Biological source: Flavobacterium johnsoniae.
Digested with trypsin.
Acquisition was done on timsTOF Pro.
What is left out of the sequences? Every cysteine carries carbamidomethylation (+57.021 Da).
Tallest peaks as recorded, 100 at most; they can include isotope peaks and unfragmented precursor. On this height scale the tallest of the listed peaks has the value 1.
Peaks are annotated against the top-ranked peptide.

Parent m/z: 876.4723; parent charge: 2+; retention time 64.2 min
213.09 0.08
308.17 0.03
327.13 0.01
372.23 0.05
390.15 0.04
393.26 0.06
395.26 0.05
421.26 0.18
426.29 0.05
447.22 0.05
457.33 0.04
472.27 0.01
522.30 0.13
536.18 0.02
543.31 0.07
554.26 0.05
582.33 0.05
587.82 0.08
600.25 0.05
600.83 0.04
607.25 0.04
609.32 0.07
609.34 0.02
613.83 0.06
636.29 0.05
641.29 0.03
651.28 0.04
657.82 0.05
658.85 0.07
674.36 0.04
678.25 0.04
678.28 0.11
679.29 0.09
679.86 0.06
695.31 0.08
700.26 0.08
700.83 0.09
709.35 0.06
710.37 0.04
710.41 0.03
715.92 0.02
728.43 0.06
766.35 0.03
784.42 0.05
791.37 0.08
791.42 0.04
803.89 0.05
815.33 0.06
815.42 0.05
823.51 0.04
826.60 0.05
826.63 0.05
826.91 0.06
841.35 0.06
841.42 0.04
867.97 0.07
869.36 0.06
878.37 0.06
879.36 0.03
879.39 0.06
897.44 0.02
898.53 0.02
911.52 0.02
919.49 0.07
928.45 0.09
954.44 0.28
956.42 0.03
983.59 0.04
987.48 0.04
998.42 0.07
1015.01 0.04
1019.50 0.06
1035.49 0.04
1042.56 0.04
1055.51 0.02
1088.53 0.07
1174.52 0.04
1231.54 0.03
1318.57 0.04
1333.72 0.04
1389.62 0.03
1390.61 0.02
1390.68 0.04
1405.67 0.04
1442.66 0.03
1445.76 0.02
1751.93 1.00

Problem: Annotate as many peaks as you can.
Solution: y4 472.27, y5 543.31, y9 911.52, y10 1042.56, y15++ 791.42, b3 308.17, b4 421.26, b5 522.30, b6 609.34, b7 710.37, b8 841.42, b9 928.45, y7-NH3 710.41, y13-NH3++ 657.82, a4 393.26, precursor-NH3++ 867.97, precursor 1751.93

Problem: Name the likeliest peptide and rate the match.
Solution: GIHLTSTMSPAIALDPK (0.99)

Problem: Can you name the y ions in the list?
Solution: y4, y5, y9, y10 and y15.

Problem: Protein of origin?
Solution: Large ribosomal subunit protein uL1 (rplA, A5FIJ0), residues 211 to 227.

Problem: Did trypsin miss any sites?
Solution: No missed sites.